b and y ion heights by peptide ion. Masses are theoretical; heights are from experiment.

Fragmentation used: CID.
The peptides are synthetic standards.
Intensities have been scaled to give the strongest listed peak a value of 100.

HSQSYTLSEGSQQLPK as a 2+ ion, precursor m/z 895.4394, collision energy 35
#1 (353.157,1%) b3
#2 (357.250,3%) y3
#3 (440.189,2%) b4
#4 (443.735,1%) y8²⁺
#5 (485.308,3%) y4
#6 (487.251,1%) y9²⁺
#7 (517.233,1%) b9²⁺
#8 (545.744,1%) b10²⁺
#9 (589.260,1%) b11²⁺
#10 (594.317,1%) y11²⁺
#11 (603.252,5%) b5
#12 (613.367,2%) y5
#13 (653.289,1%) b12²⁺
#14 (700.399,5%) y6
#15 (704.300,5%) b6
#16 (717.318,5%) b13²⁺
#17 (719.365,1%) y13²⁺
#18 (757.420,21%) y7
#19 (773.860,5%) b14²⁺
#20 (783.394,1%) y14²⁺
#21 (817.384,15%) b7
#22 (822.387,1%) b15²⁺
#23 (826.910,2%) y15²⁺
#24 (886.463,100%) y8
#25 (904.416,3%) b8
#26 (973.495,32%) y9
#27 (1033.458,12%) b9
#28 (1086.579,13%) y10
#29 (1090.480,4%) b10
#30 (1177.512,4%) b11
#31 (1187.627,23%) y11
#32 (1305.571,4%) b12
#33 (1350.690,7%) y12
#34 (1433.629,7%) b13
#35 (1437.722,14%) y13
#36 (1546.713,31%) b14
#37 (1565.781,12%) y14
#38 (1643.766,1%) b15
#39 (1652.813,5%) y15

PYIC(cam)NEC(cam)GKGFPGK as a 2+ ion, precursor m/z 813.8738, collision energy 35
#1 (261.123,18%) b2
#2 (301.187,63%) y3
#3 (345.700,1%) y7²⁺
#4 (374.207,8%) b3
#5 (448.255,8%) y4
#6 (490.237,1%) y9²⁺
#7 (505.277,28%) y5
#8 (534.238,9%) b4
#9 (547.258,1%) y10²⁺
#10 (590.250,2%) b10²⁺
#11 (627.274,10%) y11²⁺
#12 (633.372,7%) y6
#13 (648.281,4%) b5
#14 (663.784,3%) b11²⁺
#15 (683.816,60%) y12²⁺
#16 (690.393,14%) y7
#17 (712.310,5%) b12²⁺
#18 (740.821,7%) b13²⁺
#19 (765.347,23%) y13²⁺
#20 (777.324,15%) b6
#21 (850.424,24%) y8
#22 (937.354,5%) b7
#23 (979.467,13%) y9
#24 (994.376,2%) b8
#25 (1093.510,23%) y10
#26 (1122.471,25%) b9
#27 (1179.492,8%) b10
#28 (1253.540,39%) y11
#29 (1326.561,100%) b11
#30 (1366.624,13%) y12
#31 (1423.613,2%) b12
#32 (1480.635,3%) b13
#33 (1529.688,1%) y13

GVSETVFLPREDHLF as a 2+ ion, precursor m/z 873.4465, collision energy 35
#1 (244.129,1%) b3
#2 (279.170,1%) y2
#3 (373.172,1%) b4
#4 (416.229,3%) y3
#5 (457.230,1%) y7²⁺
#6 (474.219,2%) b5
#7 (513.772,1%) y8²⁺
#8 (531.256,2%) y4
#9 (573.288,4%) b6
#10 (587.306,2%) y9²⁺
#11 (608.322,1%) b11²⁺
#12 (660.299,1%) y5
#13 (665.836,1%) b12²⁺
#14 (687.364,8%) y11²⁺
#15 (720.356,22%) b7
#16 (734.365,56%) b13²⁺
#17 (751.886,3%) y12²⁺
#18 (790.907,93%) b14²⁺
#19 (795.402,18%) y13²⁺
#20 (816.400,7%) y6
#21 (833.440,9%) b8
#22 (844.936,1%) y14²⁺
#23 (913.453,100%) y7
#24 (930.493,1%) b9
#25 (1026.537,34%) y8
#26 (1086.594,2%) b10
#27 (1173.605,61%) y9
#28 (1215.637,6%) b11
#29 (1272.674,13%) y10
#30 (1330.664,11%) b12
#31 (1373.721,6%) y11
#32 (1467.723,4%) b13
#33 (1502.764,1%) y12
#34 (1589.796,1%) y13